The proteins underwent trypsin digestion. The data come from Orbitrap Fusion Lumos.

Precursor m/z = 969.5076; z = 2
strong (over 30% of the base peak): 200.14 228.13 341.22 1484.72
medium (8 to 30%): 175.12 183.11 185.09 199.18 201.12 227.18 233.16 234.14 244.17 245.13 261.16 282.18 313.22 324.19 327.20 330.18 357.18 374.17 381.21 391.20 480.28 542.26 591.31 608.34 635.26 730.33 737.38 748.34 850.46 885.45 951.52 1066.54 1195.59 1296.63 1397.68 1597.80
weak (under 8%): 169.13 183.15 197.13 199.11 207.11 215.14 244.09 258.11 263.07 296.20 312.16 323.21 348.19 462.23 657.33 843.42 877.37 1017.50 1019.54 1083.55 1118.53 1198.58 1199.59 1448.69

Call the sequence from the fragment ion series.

With a charge of 2+, the precursor at m/z 969.5076 amounts to 1937.001 Da as a neutral molecule.

y series read C-terminus first; origin at water plus a proton (19.018):
y2 234.14: +215.12 = a gap, perhaps K + S
y3 381.21: +147.07 = F
y4 480.28: +99.07 = V
y5 608.34: +128.06 = Q
y6 737.38: +129.04 = E
y7 850.46: +113.08 = L/I
y8 951.52: +101.06 = T
y9 1066.54: +115.02 = D
y10 1195.59: +129.05 = E
y11 1296.63: +101.04 = T
y12 1397.68: +101.05 = T
y13 1484.72: +87.04 = S
y14 1597.80: +113.08 = L/I
MH+ exceeds the last y ion by 340.21, corresponding to an open gap

b series (read from the N-terminus; start 1.007, a proton):
b2 228.13: +227.12 = a gap, perhaps A + R, or L/I + N, or Q + V
b3 341.22: +113.09 = L/I

Putting the steps together: {227.12}LLSTTEDTLEQVF{215.12}. This is not a full sequence. L = Leu or Ile.

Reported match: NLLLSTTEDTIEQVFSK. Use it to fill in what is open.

- NL: calculated 227.127, observed 227.12
- SK: calculated 215.127, observed 215.12
Calculated mass 1936.999 Da; observed 1937.001 Da.

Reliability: confident, 99%
Peak labels: 234.14 (y2), 381.21 (y3), 480.28 (y4), 608.34 (y5), 737.38 (y6), 850.46 (y7), 951.52 (y8), 1066.54 (y9), 1195.59 (y10), 1296.63 (y11), 1397.68 (y12), 1484.72 (y13), 1597.80 (y14), 228.13 (b2), 341.22 (b3), 591.31 (y5-NH3), 323.21 (b3-H2O), 324.19 (b3-NH3), 200.14 (a2), 313.22 (a3), 183.11 (int(LS-H2O)), 197.13 (int(TI-H2O)), 199.18 (int(LL-CO)), 201.12 (int(LS)), 215.14 (int(TI)), 227.18 (int(LL)), 258.11 (int(EQ)), 357.18 (int(EQV)), 462.23 (int(QVFS))